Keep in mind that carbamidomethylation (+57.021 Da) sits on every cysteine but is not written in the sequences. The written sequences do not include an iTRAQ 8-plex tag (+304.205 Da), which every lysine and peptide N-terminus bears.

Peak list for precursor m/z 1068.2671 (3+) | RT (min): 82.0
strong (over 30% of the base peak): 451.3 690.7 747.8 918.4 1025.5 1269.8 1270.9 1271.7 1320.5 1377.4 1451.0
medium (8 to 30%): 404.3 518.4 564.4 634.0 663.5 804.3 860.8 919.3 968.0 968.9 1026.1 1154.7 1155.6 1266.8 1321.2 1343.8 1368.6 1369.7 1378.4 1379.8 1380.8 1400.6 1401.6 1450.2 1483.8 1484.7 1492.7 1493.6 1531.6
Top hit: VNPSRLPVVIGGLLDVDCSEDVIK
Assignment confidence: very high, 99%
Molecular formula: C127[13C]14H240N36[15N]2O43S
Calculated monoisotopic mass: 3201.7893 Da
From protein: Clathrin heavy chain 1 (Cltc, P11442)
Residues: 807-830
Observed mass: 3201.779 Da
Residues whose order the peaks leave open: P3-V9, C18-D21
Matched peaks: 404.3 = b(1); 451.3 = y(1); 518.4 = b(2); 564.4 = y(2); 634.0 = b(9)++; 663.5 = y(3); 690.7 = b(10)++; 747.8 = b(12)++; 804.3 = b(13)++; 860.8 = b(14)++; 918.4 = b(15)++; 968.0 = b(16)++; 1025.5 = b(17)++; 1154.7 = y(7); 1266.8 = b(9); 1269.8 = y(8); 1270.9 = b(21)++; 1320.5 = b(22)++; 1368.6 = y(9); 1369.7 = y(9) isotope; 1379.8 = b(10); 1380.8 = b(10) isotope; 1400.6 = y(23)++; 1483.8 = y(10); 1484.7 = y(10) isotope

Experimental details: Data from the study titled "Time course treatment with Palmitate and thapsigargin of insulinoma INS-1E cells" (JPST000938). Source organism: Rattus rattus. Conditions of this sample: material: INS-1E insulinoma cells; strain: INS-1E. Proteins were digested with trypsin. The peptide ions were fragmented by CID; the mass spectrometer was LTQ Orbitrap Velos. Expect fragment mass errors of up to 0.5 m/z.